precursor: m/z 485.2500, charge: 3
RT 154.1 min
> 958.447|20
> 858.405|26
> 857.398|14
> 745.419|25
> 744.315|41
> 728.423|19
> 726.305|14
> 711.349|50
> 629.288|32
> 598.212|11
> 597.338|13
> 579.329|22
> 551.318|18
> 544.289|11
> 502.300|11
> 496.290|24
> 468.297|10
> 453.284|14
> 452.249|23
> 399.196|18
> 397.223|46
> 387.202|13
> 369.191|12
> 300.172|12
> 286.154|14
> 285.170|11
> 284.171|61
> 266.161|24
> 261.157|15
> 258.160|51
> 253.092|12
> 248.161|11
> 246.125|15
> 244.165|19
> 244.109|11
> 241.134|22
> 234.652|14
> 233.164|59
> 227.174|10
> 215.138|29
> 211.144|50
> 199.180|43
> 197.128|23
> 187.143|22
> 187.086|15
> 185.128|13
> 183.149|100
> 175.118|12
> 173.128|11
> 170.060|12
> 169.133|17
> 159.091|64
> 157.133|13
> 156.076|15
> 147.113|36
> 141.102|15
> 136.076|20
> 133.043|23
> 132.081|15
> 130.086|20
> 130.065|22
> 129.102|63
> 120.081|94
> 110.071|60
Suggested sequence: PIWVTLDTEDHK
Estimated confidence: confident, 99%
Molecular formula: C66H100N16O21 | Precursor mass error: +2.3 ppm | Bonds covered: 9 of 11 | Source protein: Cell migration-inducing and hyaluronan-binding protein (CEMIP, Q8WUJ3) | Residues: 1333-1344 | Protein's organism: Homo sapiens | Precursor neutral mass: 1452.728 Da | Stretches of unproven order: P1-I2, T8-E9
Fragment matches: {"110.071": "H immonium", "129.102": "y1-H2O", "130.086": "y1-NH3", "147.113": "y1", "159.091": "W immonium", "183.149": "a2", "211.144": "b2", "266.161": "y2-H2O", "284.171": "y2", "369.191": "int. WVT-H2O", "387.202": "int. WVT", "397.223": "b3", "399.196": "y3", "468.297": "a4", "496.290": "b4", "579.329": "b5-H2O", "597.338": "b5", "629.288": "y5", "726.305": "y6-H2O", "744.315": "y6", "857.398": "y7", "958.447": "y8"}

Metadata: Biological source: Homo sapiens. Sample details: material: eutopic endometrial stromal cells; method: SILAC spike-in standard, Q Exactive LC-MS/MS. The peptides come from proteins digested with trypsin. The peptide ions were fragmented by HCD.